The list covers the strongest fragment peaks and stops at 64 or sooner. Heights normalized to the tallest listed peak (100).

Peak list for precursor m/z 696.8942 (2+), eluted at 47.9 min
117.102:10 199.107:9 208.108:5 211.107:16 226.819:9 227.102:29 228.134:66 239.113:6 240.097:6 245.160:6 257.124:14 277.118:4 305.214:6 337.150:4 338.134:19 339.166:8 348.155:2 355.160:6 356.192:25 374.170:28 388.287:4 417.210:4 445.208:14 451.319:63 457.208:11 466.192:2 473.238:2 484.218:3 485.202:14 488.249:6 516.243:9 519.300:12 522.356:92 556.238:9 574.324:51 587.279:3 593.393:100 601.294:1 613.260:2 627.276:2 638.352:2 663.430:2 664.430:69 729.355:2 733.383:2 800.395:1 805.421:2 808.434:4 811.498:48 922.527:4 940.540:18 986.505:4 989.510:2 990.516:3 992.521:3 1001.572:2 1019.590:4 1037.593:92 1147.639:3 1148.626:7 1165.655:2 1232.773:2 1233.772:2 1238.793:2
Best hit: VQQPEFAAAK(tmtpro)
Confidence in the match: confident
Next best: none in contention
Calculated monoisotopic mass: 1391.7734 Da
Precursor mass error: +0.4 ppm
Intensity explained: 85%
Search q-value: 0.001
Order not shown by the fragments: V1-Q2
Peaks accounted for:
199.107,internal-PE-CO
211.107,b2-NH3
227.102,internal-PE
228.134,b2
257.124,internal-QQ
277.118,internal-EF
305.214,whole tag
337.150,internal-QPE-H2O
339.166,b3-NH3
348.155,internal-EFA
355.160,internal-QPE
356.192,b3
374.170,internal-PEF
445.208,internal-PEFA
451.319,y1
516.243,internal-PEFAA
519.300,y7^2
522.356,y2
574.324,y8-H2O^2
587.279,internal-PEFAAA
593.393,y3
638.352,y9-H2O^2
664.430,y4
729.355,b6
800.395,b7
811.498,y5
922.527,y6-H2O
940.540,y6
1019.590,y7-H2O
1037.593,y7
1147.639,y8-H2O
1148.626,y8-NH3
1165.655,y8

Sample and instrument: The peptides come from proteins digested with trypsin. Spectra were acquired on Orbitrap Fusion Lumos.